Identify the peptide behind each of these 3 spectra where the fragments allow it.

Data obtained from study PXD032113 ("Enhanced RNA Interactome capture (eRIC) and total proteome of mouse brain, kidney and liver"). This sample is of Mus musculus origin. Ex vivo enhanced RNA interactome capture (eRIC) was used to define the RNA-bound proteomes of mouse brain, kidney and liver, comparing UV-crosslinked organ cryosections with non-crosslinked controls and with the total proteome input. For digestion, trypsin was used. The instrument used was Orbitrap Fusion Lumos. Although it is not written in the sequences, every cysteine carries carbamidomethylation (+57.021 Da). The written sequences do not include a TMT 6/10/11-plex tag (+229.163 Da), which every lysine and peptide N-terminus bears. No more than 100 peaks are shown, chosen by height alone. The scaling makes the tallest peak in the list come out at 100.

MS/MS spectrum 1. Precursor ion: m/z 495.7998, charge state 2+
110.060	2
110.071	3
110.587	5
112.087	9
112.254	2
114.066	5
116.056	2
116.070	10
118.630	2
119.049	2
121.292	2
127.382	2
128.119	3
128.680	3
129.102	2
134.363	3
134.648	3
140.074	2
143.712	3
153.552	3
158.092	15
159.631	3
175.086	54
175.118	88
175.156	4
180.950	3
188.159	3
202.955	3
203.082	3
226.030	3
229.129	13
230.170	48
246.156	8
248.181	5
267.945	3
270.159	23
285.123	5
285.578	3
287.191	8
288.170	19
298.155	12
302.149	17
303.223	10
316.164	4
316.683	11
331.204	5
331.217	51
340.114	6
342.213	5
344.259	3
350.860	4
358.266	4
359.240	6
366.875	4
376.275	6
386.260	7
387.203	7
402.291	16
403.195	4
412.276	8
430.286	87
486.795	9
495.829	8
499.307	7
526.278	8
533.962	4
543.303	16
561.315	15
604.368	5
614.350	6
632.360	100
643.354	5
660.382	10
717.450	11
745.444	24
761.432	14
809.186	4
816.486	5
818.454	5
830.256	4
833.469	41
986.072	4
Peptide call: unidentified
Precursor neutral mass: 989.585 Da

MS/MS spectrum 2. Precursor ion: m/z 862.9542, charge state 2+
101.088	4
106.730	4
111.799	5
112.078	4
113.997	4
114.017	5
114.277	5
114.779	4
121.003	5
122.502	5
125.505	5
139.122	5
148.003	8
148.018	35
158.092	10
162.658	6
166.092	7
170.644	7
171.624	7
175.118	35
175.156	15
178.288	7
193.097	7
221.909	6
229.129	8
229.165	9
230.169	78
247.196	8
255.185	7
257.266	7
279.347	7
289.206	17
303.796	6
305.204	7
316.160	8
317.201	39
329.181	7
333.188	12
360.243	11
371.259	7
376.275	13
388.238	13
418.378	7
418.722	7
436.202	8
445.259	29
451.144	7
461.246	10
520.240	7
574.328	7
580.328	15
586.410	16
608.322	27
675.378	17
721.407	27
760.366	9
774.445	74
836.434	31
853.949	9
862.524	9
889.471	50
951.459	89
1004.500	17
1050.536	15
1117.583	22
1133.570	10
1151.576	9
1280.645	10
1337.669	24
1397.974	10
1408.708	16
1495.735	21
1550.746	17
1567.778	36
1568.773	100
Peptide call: unassigned
Precursor neutral mass: 1723.894 Da

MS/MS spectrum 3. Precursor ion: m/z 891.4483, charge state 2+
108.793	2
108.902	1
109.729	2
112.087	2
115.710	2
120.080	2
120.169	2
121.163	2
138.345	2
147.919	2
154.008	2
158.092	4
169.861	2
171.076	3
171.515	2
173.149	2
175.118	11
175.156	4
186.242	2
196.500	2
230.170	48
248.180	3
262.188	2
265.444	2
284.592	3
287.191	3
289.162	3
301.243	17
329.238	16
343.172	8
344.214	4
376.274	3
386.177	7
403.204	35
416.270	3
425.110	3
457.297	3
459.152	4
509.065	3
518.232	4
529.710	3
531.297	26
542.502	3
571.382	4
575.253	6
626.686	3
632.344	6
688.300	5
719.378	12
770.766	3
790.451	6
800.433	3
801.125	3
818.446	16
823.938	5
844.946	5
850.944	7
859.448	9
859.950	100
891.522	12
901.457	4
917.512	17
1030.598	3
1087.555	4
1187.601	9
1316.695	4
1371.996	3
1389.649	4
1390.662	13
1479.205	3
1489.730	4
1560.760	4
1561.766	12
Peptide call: no peptide assigned
Precursor neutral mass: 1780.882 Da